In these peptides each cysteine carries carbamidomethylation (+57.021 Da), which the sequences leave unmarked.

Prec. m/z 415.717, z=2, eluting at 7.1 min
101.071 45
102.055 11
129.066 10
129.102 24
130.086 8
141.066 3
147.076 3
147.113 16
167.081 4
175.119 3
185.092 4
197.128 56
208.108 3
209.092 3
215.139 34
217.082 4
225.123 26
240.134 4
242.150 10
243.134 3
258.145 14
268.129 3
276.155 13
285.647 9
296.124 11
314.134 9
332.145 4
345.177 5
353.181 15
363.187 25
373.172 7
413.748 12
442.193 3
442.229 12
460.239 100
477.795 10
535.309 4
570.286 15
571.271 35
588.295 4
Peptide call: ELQPSEK - 0.99
Elemental formula: C35H59N9O14
Monoisotopic mass: 829.4181 Da
Bonds covered: 5 of 6
Protein's organism: Homo sapiens
Neutral mass: 829.419 Da
Assigned peaks: 147.113 y1, 276.155 y2, 363.187 y3, 460.239 y4, 588.295 y5, 243.134 b2, 129.102 y1-H2O, 130.086 y1-NH3, 258.145 y2-H2O, 345.177 y3-H2O, 442.229 y4-H2O, 570.286 y5-H2O, 571.271 y5-NH3, 285.647 y5-H2O++, 225.123 b2-H2O, 353.181 b3-H2O, 102.055 a1, 215.139 a2, 167.081 internal PS-H2O, 185.092 internal PS, 217.082 internal SE, 242.150 internal LQ, 296.124 internal PSE-H2O, 314.134 internal PSE, 442.193 internal QPSE, 101.071 immonium Q

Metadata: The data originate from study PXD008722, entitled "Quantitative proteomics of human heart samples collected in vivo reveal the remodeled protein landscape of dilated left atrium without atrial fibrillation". The sample was sourced from Homo sapiens. Recorded for this sample: material: right atrium biopsy; clinical group: mitral valve regurgitation; fraction: 5. Proteins were proteolysed with trypsin. Fragmentation: HCD; instrument: Q Exactive.